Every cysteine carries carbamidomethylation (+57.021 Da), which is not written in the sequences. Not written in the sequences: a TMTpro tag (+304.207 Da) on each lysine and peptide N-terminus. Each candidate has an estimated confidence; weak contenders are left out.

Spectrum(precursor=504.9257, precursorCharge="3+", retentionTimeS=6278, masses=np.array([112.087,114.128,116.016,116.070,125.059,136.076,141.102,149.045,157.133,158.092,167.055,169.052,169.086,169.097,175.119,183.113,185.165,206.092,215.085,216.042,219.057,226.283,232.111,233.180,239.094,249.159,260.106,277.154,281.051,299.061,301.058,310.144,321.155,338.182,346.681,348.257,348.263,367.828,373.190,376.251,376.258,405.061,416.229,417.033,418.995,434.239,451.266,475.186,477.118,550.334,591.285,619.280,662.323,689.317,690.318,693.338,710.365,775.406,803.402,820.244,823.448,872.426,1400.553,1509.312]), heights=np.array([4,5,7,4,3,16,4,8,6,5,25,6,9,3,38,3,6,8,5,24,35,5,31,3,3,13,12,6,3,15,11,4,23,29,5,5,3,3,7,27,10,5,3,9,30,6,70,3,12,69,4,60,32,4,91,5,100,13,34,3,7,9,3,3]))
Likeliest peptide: AY(+79.97)ALCVLYR
Assignment confidence: confident
Not ruled out: nothing close
Modified residues: phosphorylation on Y2; Formula: C60[13C]7H107N14[15N]2O19PS; Calculated monoisotopic mass: 1511.7532 Da; Precursor mass error: +1.3 ppm; Explained intensity: 72%; Bond coverage: 8 of 8; Measured neutral mass: 1511.755 Da
Explained peaks: [(710.37, "y5"), (690.32, "b3"), (451.27, "y3"), (550.33, "y4"), (619.28, "b2"), (175.12, "y1"), (803.40, "b4"), (662.32, "a3"), (232.11, "internal-CV-CO"), (338.18, "y2"), (376.25, "b1"), (216.04, "imm. Y(ph)"), (321.16, "y2-NH3"), (136.08, "imm. Y"), (249.16, "internal-LY-CO"), (775.41, "a4"), (260.11, "internal-CV"), (823.45, "y6"), (373.19, "internal-LCV"), (277.15, "internal-LY"), (434.24, "y3-NH3"), (158.09, "y1-NH3"), (348.26, "a1"), (693.34, "y5-NH3"), (591.29, "a2"), (112.09, "imm. R-NH3")]

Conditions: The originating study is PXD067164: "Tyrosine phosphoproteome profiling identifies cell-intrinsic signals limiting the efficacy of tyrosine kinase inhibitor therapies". Species of origin: Homo sapiens. Recorded for this sample: material: cultured cancer cells; medium: RPMI-1640 with 10% FBS; extract: phosphotyrosine peptide immunoprecipitation then Fe-NTA enrichment. Digestion protease: trypsin. Fragmentation was carried out by HCD, with Orbitrap Exploris 480 as the instrument.